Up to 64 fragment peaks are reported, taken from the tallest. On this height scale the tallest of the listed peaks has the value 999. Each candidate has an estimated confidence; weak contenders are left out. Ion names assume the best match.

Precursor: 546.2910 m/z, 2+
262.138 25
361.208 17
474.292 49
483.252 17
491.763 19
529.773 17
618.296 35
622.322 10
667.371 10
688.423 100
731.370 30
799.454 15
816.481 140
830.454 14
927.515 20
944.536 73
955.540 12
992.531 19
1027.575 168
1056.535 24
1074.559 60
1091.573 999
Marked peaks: 1091.573 (p) | 816.481 (y6) | 688.423 (y5) | 944.536 (y7) | 474.292 (y4) | 618.296 (b4) | 731.370 (b5) | 262.138 (y2) | 927.515 (y7-NH3) | 361.208 (y3) | 799.454 (y6-NH3) | 830.454 (b6)
Peptide call: M[+15.9949]QQK[+86.0368]LVDK
Match probability: 0.90
Alternatives: none
PTMs: oxidation on M1 and hydroxyisobutyrylation on K4
Formula: C46H82N12O16S
Monoisotopic mass: 1090.5692 Da
Precursor mass error: -1.6 ppm
Matched intensity: 81%
Bonds covered: 6 of 7
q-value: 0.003
Measured neutral mass: 1090.567 Da
Order taken from the database: D7-K8

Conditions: Sample organism: Mus musculus. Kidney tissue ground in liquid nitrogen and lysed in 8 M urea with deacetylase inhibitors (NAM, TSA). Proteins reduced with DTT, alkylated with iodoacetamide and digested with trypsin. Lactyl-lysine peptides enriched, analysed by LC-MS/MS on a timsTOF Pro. Sample conditions: material: kidney. The protease here was trypsin. Mass spectrometer: timsTOF Pro. Where isotope peaks gave a fragment's charge, it was converted to its singly charged m/z.